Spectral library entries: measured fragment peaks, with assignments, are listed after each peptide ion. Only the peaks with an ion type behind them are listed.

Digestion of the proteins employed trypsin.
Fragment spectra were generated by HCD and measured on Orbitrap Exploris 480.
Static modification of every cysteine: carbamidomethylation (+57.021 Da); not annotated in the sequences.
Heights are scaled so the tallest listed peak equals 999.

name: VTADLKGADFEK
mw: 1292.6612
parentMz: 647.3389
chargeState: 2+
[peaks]
120.081;46 (immonium F)
129.102;255 (y1-H2O)
130.086;88 (y1-NH3)
147.112;192 (y1)
173.128;225 (a2)
183.112;254 (b2-H2O)
201.123;199 (b2)
254.149;50 (b3-H2O)
288.118;58 (int TAD)
387.187;93 (b4)
401.202;39 (int TADL)
423.221;76 (y3)
454.248;50 (y8++)
511.760;40 (y9++)
547.277;136 (y10++)
597.802;251 (y11++)
638.336;999 (precursor-H2O++)
666.309;212 (y6)
794.403;154 (y7)
871.445;76 (b9)
907.486;108 (y8)
1022.509;98 (y9)
1093.543;201 (y10)
1147.563;39 (b11)
1194.599;54 (y11)
//
Assignment confidence: 0.99

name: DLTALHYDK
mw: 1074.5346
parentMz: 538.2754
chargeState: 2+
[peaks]
110.071;186 (immonium H)
129.102;342 (y1-H2O)
130.086;117 (y1-NH3)
136.075;167 (immonium Y)
147.113;205 (y1)
201.123;999 (a2)
229.118;245 (b2)
262.139;79 (y2)
312.157;62 (b3-H2O)
322.187;212 (int ALH)
330.167;66 (b3)
383.192;68 (b4-H2O)
423.236;69 (int TALH)
424.219;155 (y7++)
425.204;131 (y3)
562.262;211 (y4)
675.345;170 (y5)
746.383;259 (y6)
847.430;542 (y7)
//
Assignment confidence: 0.99